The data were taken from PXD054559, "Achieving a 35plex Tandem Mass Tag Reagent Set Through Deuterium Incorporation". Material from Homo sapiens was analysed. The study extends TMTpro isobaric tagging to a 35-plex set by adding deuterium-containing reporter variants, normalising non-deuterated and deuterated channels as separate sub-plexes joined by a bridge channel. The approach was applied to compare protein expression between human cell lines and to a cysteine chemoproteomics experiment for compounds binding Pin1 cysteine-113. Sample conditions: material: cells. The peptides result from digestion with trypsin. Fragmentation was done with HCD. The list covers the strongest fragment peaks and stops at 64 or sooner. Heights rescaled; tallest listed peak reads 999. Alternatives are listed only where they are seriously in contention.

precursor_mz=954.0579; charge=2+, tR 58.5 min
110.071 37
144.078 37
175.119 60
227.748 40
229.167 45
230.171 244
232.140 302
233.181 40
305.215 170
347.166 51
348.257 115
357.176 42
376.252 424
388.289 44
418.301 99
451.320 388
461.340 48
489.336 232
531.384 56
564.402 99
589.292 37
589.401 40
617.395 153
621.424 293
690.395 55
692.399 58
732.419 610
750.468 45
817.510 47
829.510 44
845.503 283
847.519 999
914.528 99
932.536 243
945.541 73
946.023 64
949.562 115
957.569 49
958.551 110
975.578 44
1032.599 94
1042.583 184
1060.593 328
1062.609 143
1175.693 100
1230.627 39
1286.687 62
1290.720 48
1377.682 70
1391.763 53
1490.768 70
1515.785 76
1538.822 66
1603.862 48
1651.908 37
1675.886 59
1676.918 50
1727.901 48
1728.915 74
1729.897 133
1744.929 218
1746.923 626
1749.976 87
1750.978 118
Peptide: (+304.21)-ALQDLSQPEGLK(+304.21)
ID confidence: confident
Calculated monoisotopic mass: 1906.1021 Da
Precursor mass error: -0.4 ppm
Protein match: Methionine synthase (MTR, Q99707)
Location: 4-15
Species: Homo sapiens
Observed mass: 1906.101 Da
Termini: one end was not made by the enzyme
Peak annotations: {"847.519": "y5", "732.419": "b4", "376.252": "b1", "451.320": "y1", "1060.593": "b7", "621.424": "y3", "845.503": "b5", "932.536": "b6", "489.336": "b2", "1042.583": "b7-H2O", "305.215": "whole tag", "617.395": "b3", "1062.609": "y7", "348.257": "a1", "958.551": "y6-NH3", "1175.693": "y8", "914.528": "b6-H2O", "564.402": "y2", "1032.599": "a7", "945.541": "parent-NH3^2", "1286.687": "b9", "957.569": "y6-H2O", "461.340": "a2", "1290.720": "y9", "817.510": "a5", "750.468": "y4", "975.578": "y6", "829.510": "y5-H2O", "357.176": "internal LQD", "589.401": "a3"}